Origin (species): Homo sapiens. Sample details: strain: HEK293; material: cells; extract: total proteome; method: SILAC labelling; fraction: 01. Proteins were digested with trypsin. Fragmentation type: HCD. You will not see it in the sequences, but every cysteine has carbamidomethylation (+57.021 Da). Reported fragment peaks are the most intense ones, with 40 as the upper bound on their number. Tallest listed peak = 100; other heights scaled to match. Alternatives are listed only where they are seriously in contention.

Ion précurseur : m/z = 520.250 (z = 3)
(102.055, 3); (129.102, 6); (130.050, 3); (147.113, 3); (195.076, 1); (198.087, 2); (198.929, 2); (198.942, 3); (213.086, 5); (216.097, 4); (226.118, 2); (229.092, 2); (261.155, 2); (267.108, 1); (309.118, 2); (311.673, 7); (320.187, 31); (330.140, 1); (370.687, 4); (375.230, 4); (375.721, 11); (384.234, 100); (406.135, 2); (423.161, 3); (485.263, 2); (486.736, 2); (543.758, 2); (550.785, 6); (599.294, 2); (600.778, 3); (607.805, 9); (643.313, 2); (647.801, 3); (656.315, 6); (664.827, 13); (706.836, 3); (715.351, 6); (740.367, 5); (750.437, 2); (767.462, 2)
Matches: {"(+42.01)-STNNMSDPRRPNK": "confident"}
Modifications: acetylation on the N-terminus | Intensity explained: 70% | Cleavages seen: 8 of 12 | Organism: Homo sapiens | Observed mass: 1557.728 Da
Annotated peaks: 147.113 = y1 | 261.155 = y2 | 767.462 = y6 | 384.234 = y6²⁺ | 485.263 = y8²⁺ | 550.785 = y9²⁺ | 607.805 = y10²⁺ | 664.827 = y11²⁺ | 715.351 = y12²⁺ | 130.050 = b1 | 129.102 = y1-H2O | 750.437 = y6-NH3 | 375.721 = y6-NH3²⁺ | 599.294 = y10-NH3²⁺ | 656.315 = y11-NH3²⁺ | 706.836 = y12-NH3²⁺ | 213.086 = b2-H2O | 102.055 = a1 | 198.087 = internal TN-H2O | 216.097 = internal TN | 229.092 = internal NN | 330.140 = internal TNN